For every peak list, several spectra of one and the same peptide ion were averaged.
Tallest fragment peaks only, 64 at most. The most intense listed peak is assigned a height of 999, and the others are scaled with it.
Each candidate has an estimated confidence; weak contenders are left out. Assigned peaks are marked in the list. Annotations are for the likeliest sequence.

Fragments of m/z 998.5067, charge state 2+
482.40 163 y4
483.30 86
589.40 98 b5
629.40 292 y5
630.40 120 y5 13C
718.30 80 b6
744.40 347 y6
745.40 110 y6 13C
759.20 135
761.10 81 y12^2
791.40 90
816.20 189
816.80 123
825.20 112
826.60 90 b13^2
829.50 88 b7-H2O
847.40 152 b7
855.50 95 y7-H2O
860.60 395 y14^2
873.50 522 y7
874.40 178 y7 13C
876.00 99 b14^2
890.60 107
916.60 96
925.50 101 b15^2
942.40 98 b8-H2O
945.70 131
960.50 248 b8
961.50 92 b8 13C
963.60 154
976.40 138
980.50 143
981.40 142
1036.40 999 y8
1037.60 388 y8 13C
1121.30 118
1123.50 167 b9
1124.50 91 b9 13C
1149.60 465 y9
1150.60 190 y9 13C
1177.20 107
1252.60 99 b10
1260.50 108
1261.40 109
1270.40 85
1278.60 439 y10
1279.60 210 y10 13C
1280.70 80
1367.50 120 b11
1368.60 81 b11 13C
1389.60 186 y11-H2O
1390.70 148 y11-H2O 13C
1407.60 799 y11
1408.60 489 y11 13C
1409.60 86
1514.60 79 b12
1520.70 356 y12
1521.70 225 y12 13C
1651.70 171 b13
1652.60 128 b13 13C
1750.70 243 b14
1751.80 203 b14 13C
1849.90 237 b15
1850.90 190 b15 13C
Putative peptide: YLAQIEELYEDFHVVK - 0.99
Calculated mass: 1994.9989 Da; Explained intensity: 81%; Protein: ATPase get3 (get3, Q9P7F8); Organism: Schizosaccharomyces pombe; Order not fixed by the main ion series: Y1-L2, A3-Q4

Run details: The sample material stems from Schizosaccharomyces pombe. The technique used to fragment the peptides was CID. The fragment scans are low resolution (about ±0.5 m/z).